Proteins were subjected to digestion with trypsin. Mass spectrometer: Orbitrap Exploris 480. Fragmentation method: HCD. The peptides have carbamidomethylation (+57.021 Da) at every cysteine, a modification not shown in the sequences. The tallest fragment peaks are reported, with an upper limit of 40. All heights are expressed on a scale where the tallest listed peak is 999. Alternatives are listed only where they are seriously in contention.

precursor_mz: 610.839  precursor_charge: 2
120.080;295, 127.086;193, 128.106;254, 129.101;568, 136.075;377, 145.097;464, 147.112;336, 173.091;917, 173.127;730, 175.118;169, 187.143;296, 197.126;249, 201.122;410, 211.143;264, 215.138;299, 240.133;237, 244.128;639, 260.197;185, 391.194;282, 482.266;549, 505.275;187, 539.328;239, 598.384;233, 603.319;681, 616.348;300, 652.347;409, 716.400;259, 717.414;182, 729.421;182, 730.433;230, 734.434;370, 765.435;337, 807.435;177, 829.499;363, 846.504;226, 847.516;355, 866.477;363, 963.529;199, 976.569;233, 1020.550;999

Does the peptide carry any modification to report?
No, there is none to report.

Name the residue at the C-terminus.
Lysine, written K.

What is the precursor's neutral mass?
Neutral mass: 1219.663 Da; formula: (m/z − 1.00728) × 2.

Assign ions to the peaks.
- 147.112: y1 +K
- 260.197: y2 +L
- 505.275: y4 +NM
- 652.347: y5 +F
- 765.435: y6 +L
- 866.477: y7 +T
- 963.529: y8 +P
- 482.266: y8²⁺
- 1020.550: y9 +G
- 201.122: b2 +VT
- 716.400: b7
- 129.101: y1-H2O
- 240.133: b3-H2O
- 173.127: a2
- 120.080: imm F

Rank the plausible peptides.
VTGPTLFNMLK
Chance of being right: 99%